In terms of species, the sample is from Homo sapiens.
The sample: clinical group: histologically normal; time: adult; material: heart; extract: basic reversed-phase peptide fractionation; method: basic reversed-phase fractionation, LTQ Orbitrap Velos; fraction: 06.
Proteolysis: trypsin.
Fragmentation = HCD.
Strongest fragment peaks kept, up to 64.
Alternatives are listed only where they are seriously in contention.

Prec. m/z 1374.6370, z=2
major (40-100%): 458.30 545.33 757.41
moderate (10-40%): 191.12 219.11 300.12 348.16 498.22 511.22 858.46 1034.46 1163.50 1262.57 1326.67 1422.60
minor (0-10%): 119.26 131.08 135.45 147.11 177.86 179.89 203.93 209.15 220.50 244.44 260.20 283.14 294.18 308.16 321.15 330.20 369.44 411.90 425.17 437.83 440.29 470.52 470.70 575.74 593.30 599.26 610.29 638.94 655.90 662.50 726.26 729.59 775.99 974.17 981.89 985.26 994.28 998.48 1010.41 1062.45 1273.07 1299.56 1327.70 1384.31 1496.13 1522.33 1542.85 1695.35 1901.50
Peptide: AFQ[Deamidated]YVETHGEVC[Carbamidomethyl]PANWTPDSPTIK (99%)
Modified residues: deamidation on Q3 and carbamidomethylation on C12
Chemical formula: C123H178N30O40S
Mass error: +2.1 ppm
Intensity explained: 60%
Bond coverage: 14 of 23
From protein: Thioredoxin-dependent peroxide reductase, mitochondrial (PRDX3, P30048)
Residues: 218-241
Species: Homo sapiens
Neutral mass: 2747.259 Da
Residues the ladder does not order: A1-F2, E6-G9, P13-W16, P18-D19, P21-T22
Assigned peaks: 147.11 y1, 191.12 a2, 219.11 b2, 260.20 y2, 283.14 PAN internal, 300.12 PDS internal, 348.16 b3, 440.29 y4-H2O, 458.30 y4, 498.22 PDSPT internal, 511.22 b4, 545.33 y5, 610.29 b5, 757.41 y7, 858.46 y8, 1034.46 b9, 1163.50 b10, 1262.57 b11, 1326.67 y12, 1422.60 b12